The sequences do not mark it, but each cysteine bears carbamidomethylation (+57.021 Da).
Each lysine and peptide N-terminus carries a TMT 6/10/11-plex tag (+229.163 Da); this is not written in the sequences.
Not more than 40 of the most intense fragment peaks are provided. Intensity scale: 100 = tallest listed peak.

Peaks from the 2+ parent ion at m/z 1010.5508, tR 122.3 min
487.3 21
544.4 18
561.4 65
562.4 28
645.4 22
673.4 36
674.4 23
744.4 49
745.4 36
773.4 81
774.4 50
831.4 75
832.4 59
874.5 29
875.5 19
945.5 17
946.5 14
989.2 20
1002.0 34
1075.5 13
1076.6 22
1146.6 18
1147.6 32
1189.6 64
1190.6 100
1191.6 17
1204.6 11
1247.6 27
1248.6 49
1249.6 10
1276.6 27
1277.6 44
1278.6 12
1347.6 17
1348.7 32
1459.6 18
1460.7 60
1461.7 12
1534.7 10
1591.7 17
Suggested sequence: SLGWASPFATPDQGK (0.99)
Modifications: only the fixed ones | Chemical formula: C87[13C]8H144N20[15N]2O26 | Precursor error: +1.9 ppm | Matched intensity: 53% | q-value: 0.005 | Organism: Homo sapiens
Fragment matches: {"y3 +QGK": 561.4, "y5 +PD": 773.4, "y6 +T": 874.5, "y7 +A": 945.5, "y9 +PF": 1189.6, "y10 +S": 1276.6, "y11 +A": 1347.6, "b3 +SLG": 487.3, "b4 +W": 673.4, "b5 +A": 744.4, "b6 +S": 831.4, "b8 +PF": 1075.5, "b9 +A": 1146.6, "b10 +T": 1247.6, "b12 +PD": 1459.6, "y3-NH3": 544.4, "a4": 645.4, "y3 isotope": 562.4, "y5 isotope": 774.4, "y6 isotope": 875.5}

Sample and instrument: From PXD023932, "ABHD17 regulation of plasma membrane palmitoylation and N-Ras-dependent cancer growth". The sample material stems from Homo sapiens. The protein sample was treated with trypsin for digestion. The data were collected using CID fragmentation. Fragments were measured at unit resolution, so match them within 0.5 m/z.